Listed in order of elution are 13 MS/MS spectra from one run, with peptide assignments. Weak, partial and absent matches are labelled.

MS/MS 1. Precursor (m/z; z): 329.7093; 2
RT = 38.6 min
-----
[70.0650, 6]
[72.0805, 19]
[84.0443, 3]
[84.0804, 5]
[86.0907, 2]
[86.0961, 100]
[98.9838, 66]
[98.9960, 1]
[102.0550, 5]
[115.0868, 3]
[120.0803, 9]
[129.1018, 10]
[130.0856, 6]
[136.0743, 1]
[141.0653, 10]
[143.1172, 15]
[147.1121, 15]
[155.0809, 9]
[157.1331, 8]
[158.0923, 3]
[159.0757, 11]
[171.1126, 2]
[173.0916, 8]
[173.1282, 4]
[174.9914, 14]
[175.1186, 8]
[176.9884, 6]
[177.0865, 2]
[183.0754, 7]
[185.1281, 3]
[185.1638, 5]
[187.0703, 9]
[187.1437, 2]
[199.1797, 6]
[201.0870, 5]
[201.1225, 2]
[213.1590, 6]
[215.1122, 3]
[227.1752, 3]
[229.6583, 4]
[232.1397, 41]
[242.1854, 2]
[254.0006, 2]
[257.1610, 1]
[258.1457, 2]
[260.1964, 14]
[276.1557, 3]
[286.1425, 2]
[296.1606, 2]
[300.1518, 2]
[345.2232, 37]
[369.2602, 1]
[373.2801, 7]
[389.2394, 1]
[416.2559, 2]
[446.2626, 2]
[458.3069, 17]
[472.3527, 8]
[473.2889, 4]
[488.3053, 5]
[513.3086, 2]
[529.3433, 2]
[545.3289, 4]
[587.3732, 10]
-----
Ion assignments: 86.0961 [Imm-L/I], 72.0805 [Imm-V], 143.1172 [a2], 159.0757 [y2-H2O], 488.3053 [y5], 545.3289 [y6], 276.1557 [y3], 171.1126 [b2], 242.1854 [a3], 258.1457 [y3-H2O], 177.0865 [y2], 389.2394 [y4]
Peptide call: LGVIVSA - likely

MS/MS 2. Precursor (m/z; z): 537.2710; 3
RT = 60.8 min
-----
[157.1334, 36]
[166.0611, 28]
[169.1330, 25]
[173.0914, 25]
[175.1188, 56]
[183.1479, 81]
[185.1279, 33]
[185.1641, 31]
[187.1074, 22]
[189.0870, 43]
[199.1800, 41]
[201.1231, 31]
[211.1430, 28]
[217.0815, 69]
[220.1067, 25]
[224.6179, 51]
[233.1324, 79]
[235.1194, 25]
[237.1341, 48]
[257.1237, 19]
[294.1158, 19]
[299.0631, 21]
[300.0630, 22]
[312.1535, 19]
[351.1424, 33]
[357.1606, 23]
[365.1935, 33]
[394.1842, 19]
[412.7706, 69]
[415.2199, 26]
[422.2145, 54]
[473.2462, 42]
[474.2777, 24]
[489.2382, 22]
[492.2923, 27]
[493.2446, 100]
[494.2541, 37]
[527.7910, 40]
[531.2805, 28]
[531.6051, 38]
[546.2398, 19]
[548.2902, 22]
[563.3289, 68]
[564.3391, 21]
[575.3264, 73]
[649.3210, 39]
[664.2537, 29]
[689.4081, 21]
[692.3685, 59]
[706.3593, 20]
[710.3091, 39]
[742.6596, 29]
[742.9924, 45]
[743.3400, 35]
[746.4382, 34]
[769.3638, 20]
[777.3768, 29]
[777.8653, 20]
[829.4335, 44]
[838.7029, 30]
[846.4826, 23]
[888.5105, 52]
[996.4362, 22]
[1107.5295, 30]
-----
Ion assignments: 575.3264 [y5], 175.1188 [y1], 664.2537 [b5], 474.2777 [y4], 357.1606 [b3], 846.4826 [y8]
Peptide call: C(cam)PVC(cam)FVGTITGNKR picked at isotope +1 - very likely

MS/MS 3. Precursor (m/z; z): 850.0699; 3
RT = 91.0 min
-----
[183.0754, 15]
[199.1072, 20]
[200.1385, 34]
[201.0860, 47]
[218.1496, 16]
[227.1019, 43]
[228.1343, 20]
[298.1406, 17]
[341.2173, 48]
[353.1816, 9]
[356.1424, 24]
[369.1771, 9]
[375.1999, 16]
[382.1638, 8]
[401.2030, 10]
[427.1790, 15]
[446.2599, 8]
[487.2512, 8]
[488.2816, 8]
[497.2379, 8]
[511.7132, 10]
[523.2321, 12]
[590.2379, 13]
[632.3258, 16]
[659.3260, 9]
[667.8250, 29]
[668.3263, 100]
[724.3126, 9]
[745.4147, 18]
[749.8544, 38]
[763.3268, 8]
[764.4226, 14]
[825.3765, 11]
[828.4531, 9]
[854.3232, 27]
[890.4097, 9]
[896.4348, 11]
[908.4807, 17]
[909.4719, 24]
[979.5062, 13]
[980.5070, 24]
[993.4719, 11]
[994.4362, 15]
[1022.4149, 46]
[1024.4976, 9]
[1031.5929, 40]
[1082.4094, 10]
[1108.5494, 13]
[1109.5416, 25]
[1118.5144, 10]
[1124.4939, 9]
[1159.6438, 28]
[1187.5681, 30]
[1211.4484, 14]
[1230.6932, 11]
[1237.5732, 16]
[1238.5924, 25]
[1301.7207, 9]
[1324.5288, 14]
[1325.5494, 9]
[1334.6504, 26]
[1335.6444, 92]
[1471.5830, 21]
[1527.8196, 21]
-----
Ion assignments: 1109.5416 [b9-NH3], 993.4719 [y9], 825.3765 [y7], 353.1816 [b3-H2O], 497.2379 [y9²⁺]
Peptide call: EQLVTQLQWQEN(deam)GPASSDTPYR - long shot or EQLVTQLQWQENGPASSDTPYR picked at isotope +1 - long shot

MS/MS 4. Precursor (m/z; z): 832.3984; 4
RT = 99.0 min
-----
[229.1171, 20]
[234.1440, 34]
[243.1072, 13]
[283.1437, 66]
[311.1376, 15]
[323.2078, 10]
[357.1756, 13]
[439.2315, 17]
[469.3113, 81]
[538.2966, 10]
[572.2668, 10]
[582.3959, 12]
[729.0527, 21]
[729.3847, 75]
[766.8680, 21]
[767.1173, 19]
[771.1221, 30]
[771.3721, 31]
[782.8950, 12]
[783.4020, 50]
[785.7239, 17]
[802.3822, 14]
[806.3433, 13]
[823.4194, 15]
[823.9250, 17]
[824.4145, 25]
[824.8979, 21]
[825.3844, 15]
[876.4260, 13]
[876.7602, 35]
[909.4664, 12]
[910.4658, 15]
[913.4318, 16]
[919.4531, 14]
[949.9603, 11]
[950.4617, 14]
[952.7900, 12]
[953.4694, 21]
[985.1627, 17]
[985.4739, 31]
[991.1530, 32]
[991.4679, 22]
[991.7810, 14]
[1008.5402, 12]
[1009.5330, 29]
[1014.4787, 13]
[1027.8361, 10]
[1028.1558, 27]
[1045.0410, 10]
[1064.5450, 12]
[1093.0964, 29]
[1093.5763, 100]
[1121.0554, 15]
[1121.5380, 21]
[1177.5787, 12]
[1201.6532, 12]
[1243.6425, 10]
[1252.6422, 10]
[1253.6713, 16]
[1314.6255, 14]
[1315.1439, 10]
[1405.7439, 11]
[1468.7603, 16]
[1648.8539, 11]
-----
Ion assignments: 876.7602 [y23³⁺+i], 234.1440 [y2], 1009.5330 [y9], 953.4694 [b17-H2O²⁺], 824.8979 [y15²⁺], 229.1171 [b2], 1121.0554 [y20²⁺], 910.4658 [y8], 950.4617 [y17²⁺+i], 1014.4787 [y18²⁺], 357.1756 [b3], 876.4260 [y23³⁺], 1177.5787 [y21²⁺], 952.7900 [y25³⁺], 949.9603 [y17²⁺], 572.2668 [b5], 1243.6425 [y11]
Peptide call: DIQNTQC(cam)LLNVEHLSASC(cam)PHVTLQ(deam)FADSK - likely

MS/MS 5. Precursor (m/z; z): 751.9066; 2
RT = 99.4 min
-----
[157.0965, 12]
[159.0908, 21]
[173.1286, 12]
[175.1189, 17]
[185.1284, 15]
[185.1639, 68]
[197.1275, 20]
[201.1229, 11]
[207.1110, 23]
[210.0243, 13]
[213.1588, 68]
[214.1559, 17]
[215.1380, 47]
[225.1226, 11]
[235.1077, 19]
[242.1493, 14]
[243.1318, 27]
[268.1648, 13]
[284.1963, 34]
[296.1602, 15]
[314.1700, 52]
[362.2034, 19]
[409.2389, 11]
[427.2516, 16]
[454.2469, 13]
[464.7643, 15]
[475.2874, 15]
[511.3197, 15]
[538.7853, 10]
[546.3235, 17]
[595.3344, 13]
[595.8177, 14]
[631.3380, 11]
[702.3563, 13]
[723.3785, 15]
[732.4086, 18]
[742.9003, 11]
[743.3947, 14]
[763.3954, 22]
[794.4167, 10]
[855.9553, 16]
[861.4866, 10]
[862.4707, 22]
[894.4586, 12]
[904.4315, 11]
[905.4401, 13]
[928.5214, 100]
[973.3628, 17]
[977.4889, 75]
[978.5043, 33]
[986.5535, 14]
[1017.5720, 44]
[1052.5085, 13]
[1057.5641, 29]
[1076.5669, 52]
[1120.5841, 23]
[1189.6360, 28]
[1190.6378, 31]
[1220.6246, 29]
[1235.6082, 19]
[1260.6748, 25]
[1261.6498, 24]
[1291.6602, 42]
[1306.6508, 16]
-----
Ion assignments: 977.4889 [y8], 314.1700 [b3], 1076.5669 [y9], 215.1380 [a2], 284.1963 [ALV internal], 1190.6378 [y10+i], 1189.6360 [y10], 243.1318 [b2], 1260.6748 [y11], 862.4707 [y7], 763.3954 [y6], 427.2516 [b4], 296.1602 [b3-H2O], 743.3947 [precursor-NH3²⁺], 595.3344 [y10²⁺], 742.9003 [precursor-H2O²⁺], 409.2389 [b4-H2O], 225.1226 [b2-H2O], 538.7853 [y9²⁺]
Peptide call: ELALVDVMEDKLK - near certain

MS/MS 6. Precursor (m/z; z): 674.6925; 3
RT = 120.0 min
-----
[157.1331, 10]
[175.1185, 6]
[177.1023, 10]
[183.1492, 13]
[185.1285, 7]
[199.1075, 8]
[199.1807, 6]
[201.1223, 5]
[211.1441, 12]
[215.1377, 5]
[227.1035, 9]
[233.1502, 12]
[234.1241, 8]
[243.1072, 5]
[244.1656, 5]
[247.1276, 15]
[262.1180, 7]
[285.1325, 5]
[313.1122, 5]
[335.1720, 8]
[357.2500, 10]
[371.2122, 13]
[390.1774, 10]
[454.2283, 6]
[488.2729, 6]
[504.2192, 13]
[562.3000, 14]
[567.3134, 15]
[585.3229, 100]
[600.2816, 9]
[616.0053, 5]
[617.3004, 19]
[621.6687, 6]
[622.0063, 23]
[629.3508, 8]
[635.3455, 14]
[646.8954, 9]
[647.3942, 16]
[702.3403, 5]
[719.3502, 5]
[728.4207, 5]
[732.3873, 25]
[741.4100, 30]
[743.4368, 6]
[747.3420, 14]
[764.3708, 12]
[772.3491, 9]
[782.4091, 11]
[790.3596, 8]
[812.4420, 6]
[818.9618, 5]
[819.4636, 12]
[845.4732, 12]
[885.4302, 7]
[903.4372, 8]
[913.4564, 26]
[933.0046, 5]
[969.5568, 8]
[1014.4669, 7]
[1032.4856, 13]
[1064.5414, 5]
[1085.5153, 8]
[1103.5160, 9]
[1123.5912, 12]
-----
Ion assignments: 647.3942 [y11²⁺+i], 819.4636 [y14²⁺+i], 646.8954 [y11²⁺], 629.3508 [y5], 969.5568 [y8], 175.1185 [y1], 818.9618 [y14²⁺], 728.4207 [y6]
Peptide call: ASPESQEPLIQLVHAFVR picked at isotope +1 - toss-up or ASPESQ(deam)EPLIQLVHAFVR - long shot

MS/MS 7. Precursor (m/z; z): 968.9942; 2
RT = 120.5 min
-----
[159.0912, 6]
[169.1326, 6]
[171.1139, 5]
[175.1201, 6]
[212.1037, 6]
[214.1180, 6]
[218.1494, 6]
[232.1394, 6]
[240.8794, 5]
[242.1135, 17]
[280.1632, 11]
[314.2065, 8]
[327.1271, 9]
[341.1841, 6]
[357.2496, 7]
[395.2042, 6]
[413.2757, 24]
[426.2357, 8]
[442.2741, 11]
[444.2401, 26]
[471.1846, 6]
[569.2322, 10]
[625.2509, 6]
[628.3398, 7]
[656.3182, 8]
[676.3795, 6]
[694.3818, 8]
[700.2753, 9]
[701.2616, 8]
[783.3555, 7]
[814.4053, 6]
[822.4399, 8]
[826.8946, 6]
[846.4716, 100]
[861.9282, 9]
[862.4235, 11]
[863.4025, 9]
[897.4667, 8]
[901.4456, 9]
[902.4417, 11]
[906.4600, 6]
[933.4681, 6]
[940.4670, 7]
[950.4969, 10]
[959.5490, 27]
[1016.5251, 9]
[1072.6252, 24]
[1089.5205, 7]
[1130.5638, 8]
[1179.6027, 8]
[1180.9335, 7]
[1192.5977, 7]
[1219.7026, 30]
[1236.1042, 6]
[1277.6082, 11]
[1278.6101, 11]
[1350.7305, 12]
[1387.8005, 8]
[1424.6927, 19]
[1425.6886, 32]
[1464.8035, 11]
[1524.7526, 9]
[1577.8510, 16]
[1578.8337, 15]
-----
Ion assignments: 846.4716 [y8], 1219.7026 [y11], 959.5490 [y9], 1072.6252 [y10], 1350.7305 [y12], 1464.8035 [y13], 569.2322 [b5-H2O], 327.1271 [b3-H2O], 700.2753 [b6-H2O], 701.2616 [b6-NH3], 357.2496 [y3]
Peptide call: ESQQNMFLIPASFSPLK - very likely

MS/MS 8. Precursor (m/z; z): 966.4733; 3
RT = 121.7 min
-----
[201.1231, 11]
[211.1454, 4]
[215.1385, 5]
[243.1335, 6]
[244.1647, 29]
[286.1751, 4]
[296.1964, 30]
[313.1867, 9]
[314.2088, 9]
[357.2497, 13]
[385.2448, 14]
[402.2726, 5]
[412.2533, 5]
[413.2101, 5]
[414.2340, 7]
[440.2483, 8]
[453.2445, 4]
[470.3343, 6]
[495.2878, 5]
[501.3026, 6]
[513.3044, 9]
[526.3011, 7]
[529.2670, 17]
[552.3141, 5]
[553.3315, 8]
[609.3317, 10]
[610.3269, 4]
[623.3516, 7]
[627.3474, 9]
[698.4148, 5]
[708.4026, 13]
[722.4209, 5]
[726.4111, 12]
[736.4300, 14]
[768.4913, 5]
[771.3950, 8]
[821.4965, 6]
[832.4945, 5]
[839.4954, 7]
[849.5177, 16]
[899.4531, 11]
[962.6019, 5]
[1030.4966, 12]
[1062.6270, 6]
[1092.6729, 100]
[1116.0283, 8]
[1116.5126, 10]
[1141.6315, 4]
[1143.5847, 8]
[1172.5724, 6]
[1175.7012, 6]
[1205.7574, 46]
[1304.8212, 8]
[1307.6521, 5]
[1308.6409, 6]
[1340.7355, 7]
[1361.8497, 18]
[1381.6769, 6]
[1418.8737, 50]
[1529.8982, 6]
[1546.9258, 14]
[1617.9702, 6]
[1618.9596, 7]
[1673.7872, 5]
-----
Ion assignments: 529.2670 [y4], 1030.4966 [y8], 899.4531 [y7], 1116.5126 [y18²⁺], 440.2483 [b5], 553.3315 [b6], 771.3950 [y6], 1143.5847 [y9], 1308.6409 [y22²⁺], 1673.7872 [y13], 412.2533 [a5], 211.1454 [b2]
Peptide call: LPASALLGEEN(deam)KGFYYLMQELPQER - likely or LPASALLGEENKGFYYLMQELPQER picked at isotope +1 - long shot

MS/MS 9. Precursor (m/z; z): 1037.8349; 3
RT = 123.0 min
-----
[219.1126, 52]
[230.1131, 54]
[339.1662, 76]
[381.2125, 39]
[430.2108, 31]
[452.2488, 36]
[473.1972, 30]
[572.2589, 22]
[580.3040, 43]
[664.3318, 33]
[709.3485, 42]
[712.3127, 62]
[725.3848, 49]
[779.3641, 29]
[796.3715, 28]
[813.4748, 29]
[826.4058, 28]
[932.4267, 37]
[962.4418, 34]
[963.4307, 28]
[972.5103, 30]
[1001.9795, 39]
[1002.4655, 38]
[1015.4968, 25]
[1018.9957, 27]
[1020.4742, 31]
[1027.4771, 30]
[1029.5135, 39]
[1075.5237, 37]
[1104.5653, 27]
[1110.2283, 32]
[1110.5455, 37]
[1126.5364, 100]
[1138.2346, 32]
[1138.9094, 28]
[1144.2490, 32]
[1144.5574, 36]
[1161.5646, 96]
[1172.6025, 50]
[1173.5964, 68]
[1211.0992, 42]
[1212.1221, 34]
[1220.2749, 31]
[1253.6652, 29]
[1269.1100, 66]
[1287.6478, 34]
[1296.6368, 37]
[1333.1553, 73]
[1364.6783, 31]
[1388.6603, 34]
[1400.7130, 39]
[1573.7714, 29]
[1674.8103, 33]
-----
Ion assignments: 1161.5646 [y21²⁺], 1173.5964 [y10+i], 712.3127 [y6], 219.1126 [b2], 1172.6025 [y10], 1211.0992 [y22²⁺], 381.2125 [y3], 1400.7130 [y12], 1001.9795 [y18²⁺], 1075.5237 [y9], 962.4418 [b9], 430.2108 [b4-H2O], 473.1972 [TQQD internal]
Peptide call: AFTQQDVATFSELTGDIN(deam)PLHISEDYAK - toss-up

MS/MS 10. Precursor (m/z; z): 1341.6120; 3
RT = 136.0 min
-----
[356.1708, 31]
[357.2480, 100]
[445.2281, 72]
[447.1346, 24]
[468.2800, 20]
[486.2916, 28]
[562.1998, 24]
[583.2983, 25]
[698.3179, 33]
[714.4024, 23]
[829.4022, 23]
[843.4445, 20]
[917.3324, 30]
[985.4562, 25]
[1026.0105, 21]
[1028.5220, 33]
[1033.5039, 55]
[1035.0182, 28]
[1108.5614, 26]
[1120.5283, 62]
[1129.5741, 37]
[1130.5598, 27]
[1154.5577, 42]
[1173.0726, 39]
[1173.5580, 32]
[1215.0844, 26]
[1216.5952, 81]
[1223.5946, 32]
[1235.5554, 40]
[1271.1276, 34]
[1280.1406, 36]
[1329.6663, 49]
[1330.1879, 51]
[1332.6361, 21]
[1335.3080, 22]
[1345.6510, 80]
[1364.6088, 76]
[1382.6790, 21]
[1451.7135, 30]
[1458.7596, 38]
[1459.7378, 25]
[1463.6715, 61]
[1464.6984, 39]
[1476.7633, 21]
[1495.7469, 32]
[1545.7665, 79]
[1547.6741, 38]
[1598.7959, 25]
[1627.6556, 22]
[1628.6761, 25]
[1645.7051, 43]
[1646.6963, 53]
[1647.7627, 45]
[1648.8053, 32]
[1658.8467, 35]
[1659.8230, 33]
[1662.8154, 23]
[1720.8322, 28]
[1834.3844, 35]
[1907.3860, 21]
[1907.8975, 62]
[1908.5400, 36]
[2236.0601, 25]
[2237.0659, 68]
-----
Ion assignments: 357.2480 [y3], 1216.5952 [y11], 1345.6510 [y12], 1545.7665 [y14], 1646.6963 [b14+i], 1645.7051 [b14], 1129.5741 [y10], 1658.8467 [y15], 1028.5220 [y9], 917.3324 [b8], 486.2916 [y4], 1628.6761 [b14-NH3], 447.1346 [SDED internal], 562.1998 [b5], 714.4024 [y6], 1627.6556 [b14-H2O], 468.2800 [y4-H2O], 843.4445 [y7]
Peptide call: ETSEDPEESWENLVSDEDLSALSLESTNAEDLEPIK picked at isotope +2 - very likely or ETSEDPEESWEN(deam)LVSDEDLSALSLESTNAEDLEPIK picked at isotope +1 - long shot

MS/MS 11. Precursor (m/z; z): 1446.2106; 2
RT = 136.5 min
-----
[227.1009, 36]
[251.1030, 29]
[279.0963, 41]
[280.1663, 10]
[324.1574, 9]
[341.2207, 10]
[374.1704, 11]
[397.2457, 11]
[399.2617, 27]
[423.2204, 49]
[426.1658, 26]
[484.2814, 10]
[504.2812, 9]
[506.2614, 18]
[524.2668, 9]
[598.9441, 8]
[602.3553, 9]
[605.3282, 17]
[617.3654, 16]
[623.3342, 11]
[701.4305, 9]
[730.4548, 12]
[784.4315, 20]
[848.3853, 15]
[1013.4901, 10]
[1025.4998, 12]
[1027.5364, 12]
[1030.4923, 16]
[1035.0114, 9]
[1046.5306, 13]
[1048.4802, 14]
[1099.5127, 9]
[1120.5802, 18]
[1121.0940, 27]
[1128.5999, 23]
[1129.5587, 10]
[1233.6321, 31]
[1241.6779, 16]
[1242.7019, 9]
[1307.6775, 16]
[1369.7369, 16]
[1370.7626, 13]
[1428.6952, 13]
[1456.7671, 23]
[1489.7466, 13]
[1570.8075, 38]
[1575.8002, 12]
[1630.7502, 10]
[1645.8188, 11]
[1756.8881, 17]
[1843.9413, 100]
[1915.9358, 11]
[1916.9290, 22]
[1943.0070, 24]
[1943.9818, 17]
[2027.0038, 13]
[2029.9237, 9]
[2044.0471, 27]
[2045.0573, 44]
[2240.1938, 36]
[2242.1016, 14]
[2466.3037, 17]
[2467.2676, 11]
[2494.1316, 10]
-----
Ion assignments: 1916.9290 [y17], 617.3654 [b5], 1489.7466 [y13], 730.4548 [b6], 1645.8188 [b15], 341.2207 [b3], 504.2812 [b4], 701.4305 [y6], 602.3553 [y5]
Peptide call: LVQYLLMNPTNDGGQ(deam)WDMLVNIVEK - likely

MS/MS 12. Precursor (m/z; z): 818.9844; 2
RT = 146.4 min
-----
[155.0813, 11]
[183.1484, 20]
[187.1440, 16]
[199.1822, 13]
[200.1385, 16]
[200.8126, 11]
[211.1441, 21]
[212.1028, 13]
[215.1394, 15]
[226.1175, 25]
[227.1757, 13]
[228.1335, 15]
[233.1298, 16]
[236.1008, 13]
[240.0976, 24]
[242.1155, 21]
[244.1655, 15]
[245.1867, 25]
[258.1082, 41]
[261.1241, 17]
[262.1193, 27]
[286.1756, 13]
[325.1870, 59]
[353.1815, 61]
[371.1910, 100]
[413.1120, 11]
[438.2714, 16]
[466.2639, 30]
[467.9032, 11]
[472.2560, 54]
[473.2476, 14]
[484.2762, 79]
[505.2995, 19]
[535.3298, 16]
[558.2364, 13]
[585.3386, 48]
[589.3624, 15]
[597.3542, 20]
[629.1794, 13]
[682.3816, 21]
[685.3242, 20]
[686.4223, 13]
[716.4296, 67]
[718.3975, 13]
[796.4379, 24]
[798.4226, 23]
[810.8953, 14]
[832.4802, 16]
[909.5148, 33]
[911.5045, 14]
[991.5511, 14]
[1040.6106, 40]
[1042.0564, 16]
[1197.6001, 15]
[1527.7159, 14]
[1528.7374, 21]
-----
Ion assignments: 371.1910 [b3], 484.2762 [b4], 716.4296 [y6], 353.1815 [b3-H2O], 325.1870 [PQV internal], 472.2560 [PLFN internal], 585.3386 [PLFNI internal], 258.1082 [b2], 1040.6106 [y9], 466.2639 [b4-H2O], 245.1867 [y2], 240.0976 [b2-H2O], 597.3542 [b5], 438.2714 [IPQV internal], 227.1757 [y2-H2O]
Peptide call: EQLIIPQVPLFNIL - very likely

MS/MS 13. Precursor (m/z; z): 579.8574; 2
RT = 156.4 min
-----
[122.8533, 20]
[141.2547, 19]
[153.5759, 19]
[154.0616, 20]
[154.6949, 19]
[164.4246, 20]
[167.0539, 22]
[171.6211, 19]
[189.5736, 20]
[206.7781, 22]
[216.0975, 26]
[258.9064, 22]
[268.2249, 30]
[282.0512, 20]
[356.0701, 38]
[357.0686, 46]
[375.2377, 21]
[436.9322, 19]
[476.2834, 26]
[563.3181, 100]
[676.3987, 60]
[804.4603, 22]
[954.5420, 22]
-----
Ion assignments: 476.2834 [y4], 375.2377 [y3]
Peptide call: IIDRAITSLR picked at isotope +1 - toss-up

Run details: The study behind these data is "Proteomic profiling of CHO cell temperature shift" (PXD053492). Species: Cricetulus griseus. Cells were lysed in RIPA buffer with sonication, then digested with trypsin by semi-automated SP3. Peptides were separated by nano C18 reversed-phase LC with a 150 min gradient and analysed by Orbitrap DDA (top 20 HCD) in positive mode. The sample was digested using trypsin. Instrument and fragmentation method: Orbitrap Eclipse, HCD.